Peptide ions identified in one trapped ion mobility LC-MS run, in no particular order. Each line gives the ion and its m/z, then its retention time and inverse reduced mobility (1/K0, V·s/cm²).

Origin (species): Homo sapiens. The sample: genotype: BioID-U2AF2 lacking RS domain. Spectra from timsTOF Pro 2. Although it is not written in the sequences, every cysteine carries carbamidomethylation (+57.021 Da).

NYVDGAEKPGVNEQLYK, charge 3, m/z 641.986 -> 1/K0 0.884, RT 50.2 min
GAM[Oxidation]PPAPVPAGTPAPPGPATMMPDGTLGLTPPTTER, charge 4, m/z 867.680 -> 1/K0 1.151, RT 87.0 min
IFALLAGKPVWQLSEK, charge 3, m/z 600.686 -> 1/K0 0.836, RT 84.9 min
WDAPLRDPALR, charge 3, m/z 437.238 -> 1/K0 0.803, RT 59.1 min
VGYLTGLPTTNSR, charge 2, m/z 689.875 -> 1/K0 1.010, RT 60.9 min
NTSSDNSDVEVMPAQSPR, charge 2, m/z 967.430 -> 1/K0 1.139, RT 47.1 min
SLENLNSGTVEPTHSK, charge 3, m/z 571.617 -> 1/K0 0.817, RT 41.3 min
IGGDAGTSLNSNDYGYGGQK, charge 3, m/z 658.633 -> 1/K0 0.936, RT 50.8 min
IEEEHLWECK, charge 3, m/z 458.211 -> 1/K0 0.820, RT 47.2 min
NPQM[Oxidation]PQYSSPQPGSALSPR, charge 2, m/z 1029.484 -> 1/K0 1.187, RT 51.0 min
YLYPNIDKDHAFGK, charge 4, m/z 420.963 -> 1/K0 0.792, RT 55.0 min
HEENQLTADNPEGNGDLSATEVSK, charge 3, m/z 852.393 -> 1/K0 0.975, RT 51.3 min
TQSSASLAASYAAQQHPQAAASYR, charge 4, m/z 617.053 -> 1/K0 0.904, RT 50.3 min
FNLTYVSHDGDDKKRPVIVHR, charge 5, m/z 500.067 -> 1/K0 0.860, RT 43.8 min
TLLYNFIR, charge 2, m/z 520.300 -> 1/K0 0.905, RT 75.3 min
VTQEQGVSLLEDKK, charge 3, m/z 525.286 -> 1/K0 0.849, RT 46.1 min
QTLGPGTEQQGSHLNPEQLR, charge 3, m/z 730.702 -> 1/K0 0.945, RT 51.3 min
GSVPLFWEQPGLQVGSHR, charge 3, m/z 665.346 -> 1/K0 0.925, RT 78.0 min
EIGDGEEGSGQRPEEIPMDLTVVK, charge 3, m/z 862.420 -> 1/K0 0.966, RT 72.9 min
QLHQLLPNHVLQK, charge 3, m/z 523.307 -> 1/K0 0.860, RT 48.6 min
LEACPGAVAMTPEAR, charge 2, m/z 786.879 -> 1/K0 1.044, RT 56.0 min
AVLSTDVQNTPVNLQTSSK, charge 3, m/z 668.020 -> 1/K0 0.880, RT 61.9 min
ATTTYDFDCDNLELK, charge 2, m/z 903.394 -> 1/K0 1.127, RT 68.5 min
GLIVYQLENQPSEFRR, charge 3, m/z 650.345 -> 1/K0 0.911, RT 68.4 min
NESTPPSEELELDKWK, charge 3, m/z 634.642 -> 1/K0 0.931, RT 61.2 min
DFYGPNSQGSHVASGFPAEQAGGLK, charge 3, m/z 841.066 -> 1/K0 1.000, RT 63.2 min
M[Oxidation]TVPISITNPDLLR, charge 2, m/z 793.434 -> 1/K0 1.066, RT 78.4 min
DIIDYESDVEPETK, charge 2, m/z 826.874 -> 1/K0 1.069, RT 65.3 min
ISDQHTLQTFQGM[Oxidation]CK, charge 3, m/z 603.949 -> 1/K0 0.847, RT 41.8 min
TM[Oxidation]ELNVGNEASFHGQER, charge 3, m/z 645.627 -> 1/K0 0.938, RT 45.3 min
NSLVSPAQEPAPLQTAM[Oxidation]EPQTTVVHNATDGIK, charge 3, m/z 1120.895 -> 1/K0 1.123, RT 70.4 min
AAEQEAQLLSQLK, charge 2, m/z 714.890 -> 1/K0 1.033, RT 65.1 min
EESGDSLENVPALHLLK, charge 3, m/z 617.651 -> 1/K0 0.910, RT 76.9 min
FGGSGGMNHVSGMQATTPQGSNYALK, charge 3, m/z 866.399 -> 1/K0 0.993, RT 56.2 min
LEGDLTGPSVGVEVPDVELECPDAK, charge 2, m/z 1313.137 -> 1/K0 1.325, RT 84.3 min
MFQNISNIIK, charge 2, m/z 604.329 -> 1/K0 0.972, RT 70.8 min
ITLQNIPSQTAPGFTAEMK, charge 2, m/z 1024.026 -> 1/K0 1.226, RT 75.1 min
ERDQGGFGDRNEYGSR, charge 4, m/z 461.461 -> 1/K0 0.801, RT 27.4 min